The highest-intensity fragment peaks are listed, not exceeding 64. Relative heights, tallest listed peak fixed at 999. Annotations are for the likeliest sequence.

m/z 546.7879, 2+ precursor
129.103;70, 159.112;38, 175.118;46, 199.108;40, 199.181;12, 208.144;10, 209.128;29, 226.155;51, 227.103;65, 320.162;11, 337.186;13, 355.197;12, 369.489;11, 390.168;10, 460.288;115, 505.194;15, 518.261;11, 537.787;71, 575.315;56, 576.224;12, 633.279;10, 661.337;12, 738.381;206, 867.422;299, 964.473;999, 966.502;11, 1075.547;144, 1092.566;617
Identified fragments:
175.118  y1 +R
460.288  y4 +ALT
575.315  y5 +D
738.381  y6 +Y
867.422  y7 +E
964.473  y8 +P
226.155  b2 +KP
355.197  b3 +E
518.261  b4 +Y
208.144  b2-H2O
209.128  b2-NH3
337.186  b3-H2O
537.787  precursor-H2O^2+
1092.566  precursor
199.108  int. PE-CO
227.103  int. PE
390.168  int. PEY
505.194  int. PEYD
Interpretation: KPEYDALTR, very strong, 99%
PTMs: none; Formula: C48H77N13O16; Precursor mass error: +0.1 ppm; Matched intensity: 89%; Cleavages seen: 6 of 8; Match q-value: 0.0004; Neutral mass: 1091.561 Da; Peptide ends: one end was not made by the enzyme; Residues whose order the peaks leave open: A6-T8

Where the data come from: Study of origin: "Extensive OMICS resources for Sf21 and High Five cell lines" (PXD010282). Organisms in this study: Spodoptera frugiperda and Trichoplusia ni. The peptides result from digestion with trypsin. Fragment m/z values are singly charged equivalents where a charge could be assigned, and as recorded otherwise.